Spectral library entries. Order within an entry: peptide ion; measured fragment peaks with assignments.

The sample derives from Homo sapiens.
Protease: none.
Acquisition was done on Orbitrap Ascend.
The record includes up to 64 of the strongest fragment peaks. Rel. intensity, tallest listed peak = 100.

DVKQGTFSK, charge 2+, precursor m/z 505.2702
120.08 1 Imm-F
129.10 10 y1-18
130.09 1 y1-17
135.03 1
147.11 1 y1
149.05 5
151.04 1
173.13 2
175.12 2
187.11 7 a2
203.12 2
234.15 2 y2
281.05 8
299.06 2
343.01 1
346.97 1
352.20 1
400.99 8
415.04 2
417.04 6
419.00 3
446.69 1
475.71 2
490.71 1
495.77 1
496.27 2 precursor-18^2
496.76 3 precursor-17^2
521.27 1 y5-18
539.28 4 y5
565.09 10
601.11 2
641.34 1
649.33 2 y6-18
650.32 5 y6-17
663.33 1
667.34 9 y6
776.36 2
777.36 3
778.41 2 y7-17
795.44 25 y7
810.36 2
894.51 16 y8
1009.55 100
Reliability: high, 99%

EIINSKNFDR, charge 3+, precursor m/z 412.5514
110.07 4
112.05 7
120.08 6 Imm-F
129.07 12
129.10 26
132.07 5
133.09 15
136.08 45
147.04 5
155.07 5
169.13 7
175.12 32 y1
184.07 100
196.13 7
200.10 8
202.08 4
209.09 8
215.14 17 a2
216.13 5
221.08 10
261.13 6
262.15 7
290.15 7 y2
299.71 4
306.16 4
310.25 8
320.08 13
340.18 7 y5^2
353.25 7
361.22 11
367.20 5
368.10 6
370.19 7
378.70 6
383.69 18 y6^2
389.24 9
393.25 38
394.20 15
402.28 6
403.75 19
423.20 4
423.69 6
437.21 14 y3
440.09 8
444.22 11 int(NSKN)
448.79 4
451.23 5
466.10 7
484.11 5
524.28 12
534.23 5 y4-17
551.26 54 y4
569.13 7
598.40 18
653.37 4
679.35 11 y5
687.37 18
735.39 11
766.39 29 y6
793.89 5
863.41 49
880.42 80 y7
974.47 25
993.51 37 y8
Reliability: high, 99%

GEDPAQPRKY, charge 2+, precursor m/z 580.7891
124.04 1
129.10 2
135.03 1
141.07 2
141.10 1
159.08 3 a2
185.09 2 int(DP-28)
187.07 4 b2
198.09 1
213.09 1 int(DP)
287.01 1
297.16 3 int(PAQ)
302.10 2 b3
339.71 1
346.24 1
356.07 2
358.07 1
382.26 2 int(PRK)
421.73 2 y7-17^2
470.19 2 b5
477.00 1
499.26 2
513.73 1
563.28 2
563.33 23 y4
571.29 2
577.09 1
598.25 4 b6
674.36 1 y5-17
681.10 2
691.39 7 y5
702.37 1
713.13 3
762.43 5 y6
825.69 2
830.41 2
831.41 4
859.48 100 y7
902.52 2
917.01 1
934.42 3
943.50 2
944.50 4
974.51 24 y8
1031.54 1
1142.57 5
1160.57 91 precursor
Reliability: high, 99%

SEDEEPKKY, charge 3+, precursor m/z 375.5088
110.07 16
119.05 5
126.06 46
129.07 5
129.10 61
136.08 59 Imm-Y
154.05 14
165.05 13
171.08 28
172.06 5
175.12 9
181.06 17
182.08 22 y1
185.06 4
189.09 55 a2
199.07 18 b2-18
217.08 64 b2
226.16 51 int(PK)
227.07 12 int(ED-18)
229.17 4
241.08 10 int(EE-18)
245.08 42 int(ED)
257.20 10 int(KK)
259.09 5 int(EE)
270.98 9
272.97 7
287.01 36
293.15 5 y2-17
310.18 33 y2
316.84 8
322.51 4
323.68 18 y5-18^2
338.10 4
353.83 6
354.25 22 int(PKK)
356.11 9
357.07 99
359.07 73
369.54 5
372.26 7
379.19 5
397.21 7 y6^2
404.75 5
438.27 8 y3
447.73 6
448.26 8
465.28 4
483.30 4 int(EPKK)
501.73 6
519.25 6 y8^2
535.32 100 y4
577.00 39
628.34 5
646.36 19 y5-18
664.37 8 y5
728.02 4
745.37 12
775.39 40
856.40 11
872.04 5
890.42 11
890.53 6
908.44 62 y7
1019.47 33 y8-18
Reliability: high, 99%